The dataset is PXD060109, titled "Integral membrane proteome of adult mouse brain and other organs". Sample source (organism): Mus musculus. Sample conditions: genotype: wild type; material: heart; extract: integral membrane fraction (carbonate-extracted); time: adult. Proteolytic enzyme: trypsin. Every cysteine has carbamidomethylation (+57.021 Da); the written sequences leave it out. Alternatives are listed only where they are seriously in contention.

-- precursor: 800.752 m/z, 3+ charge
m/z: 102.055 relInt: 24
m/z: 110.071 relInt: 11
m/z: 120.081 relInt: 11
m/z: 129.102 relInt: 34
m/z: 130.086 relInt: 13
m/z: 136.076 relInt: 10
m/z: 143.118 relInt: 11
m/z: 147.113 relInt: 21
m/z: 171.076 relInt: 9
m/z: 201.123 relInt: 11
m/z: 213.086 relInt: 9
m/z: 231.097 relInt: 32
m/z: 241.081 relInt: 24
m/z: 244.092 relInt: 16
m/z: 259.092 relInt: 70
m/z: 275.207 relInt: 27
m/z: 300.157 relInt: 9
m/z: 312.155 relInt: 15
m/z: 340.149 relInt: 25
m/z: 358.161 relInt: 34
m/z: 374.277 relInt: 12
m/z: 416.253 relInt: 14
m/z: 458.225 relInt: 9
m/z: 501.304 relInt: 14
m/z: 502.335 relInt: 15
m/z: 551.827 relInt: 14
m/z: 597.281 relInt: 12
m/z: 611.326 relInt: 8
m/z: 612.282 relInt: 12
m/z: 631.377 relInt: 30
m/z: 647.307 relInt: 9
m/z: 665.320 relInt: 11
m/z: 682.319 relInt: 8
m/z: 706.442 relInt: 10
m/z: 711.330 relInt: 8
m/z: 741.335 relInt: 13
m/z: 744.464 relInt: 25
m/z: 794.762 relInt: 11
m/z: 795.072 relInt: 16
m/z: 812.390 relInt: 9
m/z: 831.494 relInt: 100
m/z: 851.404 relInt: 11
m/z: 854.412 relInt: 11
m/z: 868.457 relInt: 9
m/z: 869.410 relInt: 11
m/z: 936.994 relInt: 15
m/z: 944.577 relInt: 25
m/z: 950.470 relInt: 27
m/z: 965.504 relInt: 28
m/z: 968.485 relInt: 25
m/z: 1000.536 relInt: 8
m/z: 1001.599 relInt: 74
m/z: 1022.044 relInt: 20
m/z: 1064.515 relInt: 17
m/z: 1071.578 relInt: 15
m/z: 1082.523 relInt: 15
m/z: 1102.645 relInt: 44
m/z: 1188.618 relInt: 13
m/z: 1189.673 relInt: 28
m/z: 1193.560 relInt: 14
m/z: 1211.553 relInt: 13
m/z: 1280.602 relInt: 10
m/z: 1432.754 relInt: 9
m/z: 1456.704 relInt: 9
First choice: EEVLGHFGVNESTGLSLEQVKK
Probability: 99%
Modified residues: none
Chemical formula: C105H170N28O36
Matched intensity: 86%
Backbone bonds with an ion: 20 of 21
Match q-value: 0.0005
Organism: Mus musculus
Cleavage: one end was not made by the enzyme
Order not shown by the fragments: none
Ions assigned:
m/z: 102.055 relInt: 24 ion: a1+
m/z: 110.071 relInt: 11 ion: immonium H
m/z: 120.081 relInt: 11 ion: immonium F
m/z: 129.102 relInt: 34 ion: y1-H2O+
m/z: 130.086 relInt: 13 ion: y1-NH3+
m/z: 136.076 relInt: 10 ion: unassigned
m/z: 143.118 relInt: 11 ion: unassigned
m/z: 147.113 relInt: 21 ion: y1+
m/z: 171.076 relInt: 9 ion: unassigned
m/z: 201.123 relInt: 11 ion: int. LS
m/z: 213.086 relInt: 9 ion: unassigned
m/z: 231.097 relInt: 32 ion: a2+
m/z: 241.081 relInt: 24 ion: b2-H2O+
m/z: 244.092 relInt: 16 ion: int. NE
m/z: 259.092 relInt: 70 ion: b2+
m/z: 275.207 relInt: 27 ion: y2+
m/z: 300.157 relInt: 9 ion: unassigned
m/z: 312.155 relInt: 15 ion: unassigned
m/z: 340.149 relInt: 25 ion: b3-H2O+
m/z: 358.161 relInt: 34 ion: b3+
m/z: 374.277 relInt: 12 ion: y3+
m/z: 416.253 relInt: 14 ion: y7++
m/z: 458.225 relInt: 9 ion: int. SLEQ
m/z: 501.304 relInt: 14 ion: y9++
m/z: 502.335 relInt: 15 ion: y4+
m/z: 551.827 relInt: 14 ion: y10++
m/z: 597.281 relInt: 12 ion: b11-H2O++
m/z: 611.326 relInt: 8 ion: unassigned
m/z: 612.282 relInt: 12 ion: unassigned
m/z: 631.377 relInt: 30 ion: y5+
m/z: 647.307 relInt: 9 ion: b6-H2O+
m/z: 665.320 relInt: 11 ion: b6+
m/z: 682.319 relInt: 8 ion: unassigned
m/z: 706.442 relInt: 10 ion: unassigned
m/z: 711.330 relInt: 8 ion: unassigned
m/z: 741.335 relInt: 13 ion: unassigned
m/z: 744.464 relInt: 25 ion: y6+
m/z: 794.762 relInt: 11 ion: unassigned
m/z: 795.072 relInt: 16 ion: precursor-NH3+++
m/z: 812.390 relInt: 9 ion: b7+
m/z: 831.494 relInt: 100 ion: y7+
m/z: 851.404 relInt: 11 ion: b8-H2O+
m/z: 854.412 relInt: 11 ion: unassigned
m/z: 868.457 relInt: 9 ion: y16++
m/z: 869.410 relInt: 11 ion: b8+
m/z: 936.994 relInt: 15 ion: y17++
m/z: 944.577 relInt: 25 ion: y8+
m/z: 950.470 relInt: 27 ion: b9-H2O+
m/z: 965.504 relInt: 28 ion: y18++
m/z: 968.485 relInt: 25 ion: b9+
m/z: 1000.536 relInt: 8 ion: unassigned
m/z: 1001.599 relInt: 74 ion: y9+
m/z: 1022.044 relInt: 20 ion: y19++
m/z: 1064.515 relInt: 17 ion: b10-H2O+
m/z: 1071.578 relInt: 15 ion: y20++
m/z: 1082.523 relInt: 15 ion: b10+
m/z: 1102.645 relInt: 44 ion: y10+
m/z: 1188.618 relInt: 13 ion: unassigned
m/z: 1189.673 relInt: 28 ion: y11+
m/z: 1193.560 relInt: 14 ion: b11-H2O+
m/z: 1211.553 relInt: 13 ion: b11+
m/z: 1280.602 relInt: 10 ion: b12-H2O+
m/z: 1432.754 relInt: 9 ion: y13+
m/z: 1456.704 relInt: 9 ion: unassigned